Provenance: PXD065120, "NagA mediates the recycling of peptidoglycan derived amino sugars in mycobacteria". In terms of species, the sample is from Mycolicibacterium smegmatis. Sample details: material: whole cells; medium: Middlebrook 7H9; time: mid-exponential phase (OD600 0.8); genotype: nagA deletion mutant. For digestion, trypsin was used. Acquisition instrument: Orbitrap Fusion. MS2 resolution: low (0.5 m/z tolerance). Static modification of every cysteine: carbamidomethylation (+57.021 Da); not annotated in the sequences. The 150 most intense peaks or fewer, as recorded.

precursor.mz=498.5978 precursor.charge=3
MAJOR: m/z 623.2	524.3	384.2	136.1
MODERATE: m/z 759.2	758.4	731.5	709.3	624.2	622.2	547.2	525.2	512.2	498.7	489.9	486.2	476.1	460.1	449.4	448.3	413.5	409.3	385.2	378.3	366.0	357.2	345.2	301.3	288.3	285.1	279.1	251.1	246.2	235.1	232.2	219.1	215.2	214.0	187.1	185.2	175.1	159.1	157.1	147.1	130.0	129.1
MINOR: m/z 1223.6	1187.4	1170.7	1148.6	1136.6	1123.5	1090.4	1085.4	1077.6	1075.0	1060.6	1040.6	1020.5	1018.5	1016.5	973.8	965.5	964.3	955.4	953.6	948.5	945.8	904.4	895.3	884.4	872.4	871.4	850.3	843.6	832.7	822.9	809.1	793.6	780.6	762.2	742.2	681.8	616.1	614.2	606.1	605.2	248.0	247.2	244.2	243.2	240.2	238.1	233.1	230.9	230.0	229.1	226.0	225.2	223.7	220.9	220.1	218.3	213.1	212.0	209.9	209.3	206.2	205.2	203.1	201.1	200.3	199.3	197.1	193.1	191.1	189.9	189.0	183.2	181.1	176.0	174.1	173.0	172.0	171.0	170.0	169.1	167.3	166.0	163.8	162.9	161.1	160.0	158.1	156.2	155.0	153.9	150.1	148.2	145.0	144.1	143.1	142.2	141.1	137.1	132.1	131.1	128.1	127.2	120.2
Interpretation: VFHYPGGLVDYVK
Match confidence: confident, 99%
Other contenders: none close
Chemical formula: C73H104N16O18
Mass error: +0.1 ppm
Bond coverage: 8 of 12
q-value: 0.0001
Annotation: 384.2 b3; 136.1 immonium Y; 524.3 y4; 623.2 y5; 409.3 y3; 147.1 y1; 129.1 y1-H2O; 246.2 y2; 547.2 b4; 385.2 b3 iso1; 219.1 a2; 486.2 b9(2+); 758.4 b7; 525.2 y4 iso1; 871.4 b8; 1085.4 b10